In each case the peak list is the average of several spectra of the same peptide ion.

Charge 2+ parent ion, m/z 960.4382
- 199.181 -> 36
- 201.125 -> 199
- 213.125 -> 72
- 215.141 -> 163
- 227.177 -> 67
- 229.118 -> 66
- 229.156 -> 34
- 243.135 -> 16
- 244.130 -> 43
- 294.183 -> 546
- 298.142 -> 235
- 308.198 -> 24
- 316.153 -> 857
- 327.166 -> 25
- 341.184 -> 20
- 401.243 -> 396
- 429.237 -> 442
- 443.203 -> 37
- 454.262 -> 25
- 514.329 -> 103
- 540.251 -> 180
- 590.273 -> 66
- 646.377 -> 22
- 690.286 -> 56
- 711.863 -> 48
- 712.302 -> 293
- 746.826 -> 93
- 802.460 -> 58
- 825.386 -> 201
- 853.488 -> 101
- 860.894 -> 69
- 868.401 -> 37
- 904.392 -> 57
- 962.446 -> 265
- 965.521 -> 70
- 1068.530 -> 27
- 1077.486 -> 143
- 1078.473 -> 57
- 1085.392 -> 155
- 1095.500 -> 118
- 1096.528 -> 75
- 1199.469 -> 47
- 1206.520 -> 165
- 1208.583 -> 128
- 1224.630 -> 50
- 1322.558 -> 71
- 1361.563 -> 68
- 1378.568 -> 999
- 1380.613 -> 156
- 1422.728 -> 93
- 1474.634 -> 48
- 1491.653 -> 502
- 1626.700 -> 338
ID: LSDILGDEDHLGDMDFK (confidence 99%)
Elemental formula: C82H126N20O31S
Theoretical neutral mass: 1918.8619 Da
Intensity explained: 74%
Backbone bonds with an ion: 10 of 16
Protein: Polyribonucleotide nucleotidyltransferase (pnp, P05055)
Taxon: Escherichia coli
Order taken from the database: L1-S2, G6-D7, E8-D9, G12-D13, M14-D15, F16-K17
What each peak is: 199.18 IL-28 internal, 201.13 b2, 227.18 IL internal, 229.12 DI internal, 294.18 y2, 298.14 b3-18, 316.15 b3, 401.24 a4, 429.24 b4, 540.25 y4, 712.30 y6, 825.39 y7, 962.45 y8, 1095.50 b10, 1206.52 y10, 1208.58 b11, 1378.57 y12, 1474.63 y13-17, 1491.65 y13, 1626.70 b15

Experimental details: The biological source of the sample is Escherichia coli. MS/MS fragmentation: HCD.